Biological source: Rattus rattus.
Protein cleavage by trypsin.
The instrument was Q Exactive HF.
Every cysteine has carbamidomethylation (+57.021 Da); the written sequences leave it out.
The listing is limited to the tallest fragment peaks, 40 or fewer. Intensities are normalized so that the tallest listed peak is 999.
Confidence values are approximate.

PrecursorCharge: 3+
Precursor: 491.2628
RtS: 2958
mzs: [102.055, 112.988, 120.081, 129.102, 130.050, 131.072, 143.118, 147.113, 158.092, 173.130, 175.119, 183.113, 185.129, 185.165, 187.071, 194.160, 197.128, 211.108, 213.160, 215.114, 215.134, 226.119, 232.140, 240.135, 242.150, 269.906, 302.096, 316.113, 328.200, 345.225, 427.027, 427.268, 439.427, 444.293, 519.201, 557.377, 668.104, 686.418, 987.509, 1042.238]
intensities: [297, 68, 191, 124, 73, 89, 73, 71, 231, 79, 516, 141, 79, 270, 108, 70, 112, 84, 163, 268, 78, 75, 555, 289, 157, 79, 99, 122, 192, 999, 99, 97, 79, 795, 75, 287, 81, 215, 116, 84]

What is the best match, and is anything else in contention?
GSIQVDGEELVIGR
Assignment confidence: near certain, 99%

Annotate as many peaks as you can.
102.055	imm E
158.092	y1-NH3
175.119	y1
185.165	int(LV-CO)
187.071	int(GE)
213.160	int(LV)
215.114	y2-NH3
232.140	y2
240.135	b3-H2O
242.150	int(IQ)
302.096	int(DGE)
316.113	int(GEE)
328.200	y3-NH3
345.225	y3
427.268	y4-NH3
444.293	y4
557.377	y5
686.418	y6
987.509	y9

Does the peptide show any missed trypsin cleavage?
Count: 0.

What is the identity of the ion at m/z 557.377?
The peak at m/z 557.377 belongs to y5, i.e. the last 5 residues (LVIGR), charge 1+.

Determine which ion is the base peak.
m/z 345.225 represents y3, namely the last 3 residues (IGR), charge 1+.